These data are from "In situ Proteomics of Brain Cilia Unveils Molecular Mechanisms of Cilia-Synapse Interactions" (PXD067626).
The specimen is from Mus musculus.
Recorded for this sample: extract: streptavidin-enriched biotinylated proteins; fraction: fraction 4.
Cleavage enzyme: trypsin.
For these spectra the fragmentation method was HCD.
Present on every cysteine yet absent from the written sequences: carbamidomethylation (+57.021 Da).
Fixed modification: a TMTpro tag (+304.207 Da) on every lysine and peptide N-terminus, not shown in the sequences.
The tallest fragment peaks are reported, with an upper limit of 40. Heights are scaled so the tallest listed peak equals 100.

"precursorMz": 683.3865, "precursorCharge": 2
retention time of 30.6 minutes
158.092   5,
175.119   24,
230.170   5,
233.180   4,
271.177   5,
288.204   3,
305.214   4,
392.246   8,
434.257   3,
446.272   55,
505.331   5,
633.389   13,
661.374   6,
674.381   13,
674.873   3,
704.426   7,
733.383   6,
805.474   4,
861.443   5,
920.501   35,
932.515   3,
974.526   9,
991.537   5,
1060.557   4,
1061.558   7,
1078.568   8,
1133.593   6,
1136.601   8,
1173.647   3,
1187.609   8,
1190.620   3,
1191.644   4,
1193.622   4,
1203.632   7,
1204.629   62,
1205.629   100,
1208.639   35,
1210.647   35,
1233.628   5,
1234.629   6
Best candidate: SLQATDASLR
Estimated probability: 99%
Elemental formula: C51[13C]7H101N15[15N]2O20; Calculated mass: 1364.7584 Da; Error: +0.0 ppm; Share of listed intensity explained: 43%; Bond coverage: 9 of 9; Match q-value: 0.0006; Species: Mus musculus
Ion assignments: {"y4": 446.272, "b6": 920.501, "y1": 175.119, "precursor-H2O^2": 674.381, "b3": 633.389, "y9": 974.526, "b8": 1078.568, "b1": 392.246, "b4": 704.426, "y7": 733.383, "b2": 505.331, "y8": 861.443, "b7": 991.537, "y2-NH3": 271.177, "y1-NH3": 158.092, "b9": 1191.644, "b8-H2O": 1060.557, "b5": 805.474, "cleaved tag": 305.214, "precursor-NH3^2": 674.873, "b9-H2O": 1173.647, "y2": 288.204}